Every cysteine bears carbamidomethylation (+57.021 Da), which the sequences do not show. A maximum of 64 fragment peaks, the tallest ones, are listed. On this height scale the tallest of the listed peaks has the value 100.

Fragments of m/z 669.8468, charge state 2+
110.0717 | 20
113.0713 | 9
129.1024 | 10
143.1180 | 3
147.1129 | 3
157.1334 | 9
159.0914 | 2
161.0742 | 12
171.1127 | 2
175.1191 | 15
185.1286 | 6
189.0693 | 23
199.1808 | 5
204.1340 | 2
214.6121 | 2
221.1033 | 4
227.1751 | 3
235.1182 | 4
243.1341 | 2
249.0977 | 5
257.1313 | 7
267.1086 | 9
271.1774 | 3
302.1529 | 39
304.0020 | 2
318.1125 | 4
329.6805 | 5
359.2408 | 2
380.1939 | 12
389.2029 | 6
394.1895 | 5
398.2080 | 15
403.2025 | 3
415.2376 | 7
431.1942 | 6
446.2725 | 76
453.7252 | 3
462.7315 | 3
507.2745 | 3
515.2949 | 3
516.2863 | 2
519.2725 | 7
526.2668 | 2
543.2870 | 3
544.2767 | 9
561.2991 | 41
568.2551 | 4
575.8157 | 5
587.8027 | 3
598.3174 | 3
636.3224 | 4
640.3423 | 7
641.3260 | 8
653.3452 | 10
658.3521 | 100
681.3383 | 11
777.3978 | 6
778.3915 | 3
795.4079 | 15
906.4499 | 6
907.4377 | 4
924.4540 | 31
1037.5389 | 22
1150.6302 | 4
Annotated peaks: y1 (175.1191), y3 (359.2408), y4 (446.2725), y5 (561.2991), y6 (658.3521), y6++ (329.6805), y7 (795.4079), y7++ (398.2080), y8 (924.4540), y8++ (462.7315), y9 (1037.5389), y9++ (519.2725), y10 (1150.6302), y10++ (575.8157), b2 (189.0693), b3 (302.1529), b4 (415.2376), b5 (544.2767), b6 (681.3383), b7 (778.3915), y2-NH3 (271.1774), y5-H2O (543.2870), y6-H2O (640.3423), y7-H2O (777.3978), y7-H2O++ (389.2029), y8-H2O (906.4499), y8-H2O++ (453.7252), b5-H2O (526.2668), a2 (161.0742), a5 (516.2863), a6 (653.3452), AI-CO internal (157.1334), AI internal (185.1286), II-CO internal (199.1808), II internal (227.1751), HP internal (235.1182), IE internal (243.1341), EH-H2O internal (249.0977), EH internal (267.1086), IEH internal (380.1939), imm(H) (110.0717)
Rank 1: GMIIEHPN(deam)SAIR
Confidence: 0.99
Close rivals: none
Modified residues: deamidation on N8
Mass error: +2.1 ppm
Cleavages seen: 9 of 11
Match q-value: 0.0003
Protein: Fumarate reductase flavoprotein subunit (frdA, A0AAI8MPC7)
Protein positions: 603-614
Neutral mass: 1337.679 Da
Residues the ladder does not order: G1-M2, A10-I11

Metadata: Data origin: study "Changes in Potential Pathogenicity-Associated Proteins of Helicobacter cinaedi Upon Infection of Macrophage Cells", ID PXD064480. The sample was taken from Helicobacter cinaedi CCUG 18818 = ATCC BAA-847. Sample details: strain: ATCC BAA-847. The protease here was trypsin. The experiment used Q Exactive HF as its mass spectrometer.